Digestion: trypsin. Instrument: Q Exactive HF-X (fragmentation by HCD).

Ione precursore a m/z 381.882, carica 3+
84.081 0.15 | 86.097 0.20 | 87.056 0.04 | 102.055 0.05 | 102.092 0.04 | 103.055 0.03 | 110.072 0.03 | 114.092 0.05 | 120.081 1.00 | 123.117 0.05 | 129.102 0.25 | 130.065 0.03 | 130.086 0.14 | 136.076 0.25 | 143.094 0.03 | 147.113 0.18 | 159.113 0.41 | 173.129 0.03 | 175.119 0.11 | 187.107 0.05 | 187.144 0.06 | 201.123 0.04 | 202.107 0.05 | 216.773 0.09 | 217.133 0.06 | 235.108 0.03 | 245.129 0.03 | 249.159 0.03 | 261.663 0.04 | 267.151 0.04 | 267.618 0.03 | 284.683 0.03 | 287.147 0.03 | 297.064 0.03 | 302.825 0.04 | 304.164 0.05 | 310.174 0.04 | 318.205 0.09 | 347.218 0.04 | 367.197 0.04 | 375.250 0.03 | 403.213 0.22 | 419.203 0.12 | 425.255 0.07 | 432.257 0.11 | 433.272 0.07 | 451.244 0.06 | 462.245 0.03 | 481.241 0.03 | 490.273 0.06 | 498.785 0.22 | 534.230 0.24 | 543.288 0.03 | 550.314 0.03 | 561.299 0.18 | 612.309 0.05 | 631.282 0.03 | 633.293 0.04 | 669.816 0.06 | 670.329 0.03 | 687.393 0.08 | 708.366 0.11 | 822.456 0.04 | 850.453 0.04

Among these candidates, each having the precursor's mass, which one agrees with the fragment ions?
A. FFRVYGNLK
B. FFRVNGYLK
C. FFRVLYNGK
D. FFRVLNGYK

Option: D; peptide: FFRVLNGYK.

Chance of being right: 99%
Labelled peaks: immonium K-NH3 = 84.081 | immonium L/I = 86.097 | immonium N = 87.056 | immonium F = 120.081 | y1-H2O = 129.102 | y1-NH3 = 130.086 | immonium Y = 136.076 | y1 = 147.113 | a2 = 267.151 | y2 = 310.174 | y3 = 367.197 | y7(2+) = 425.255 | b3 = 451.244 | y4 = 481.241 | y8-NH3(2+) = 490.273 | y8(2+) = 498.785 | b4 = 550.314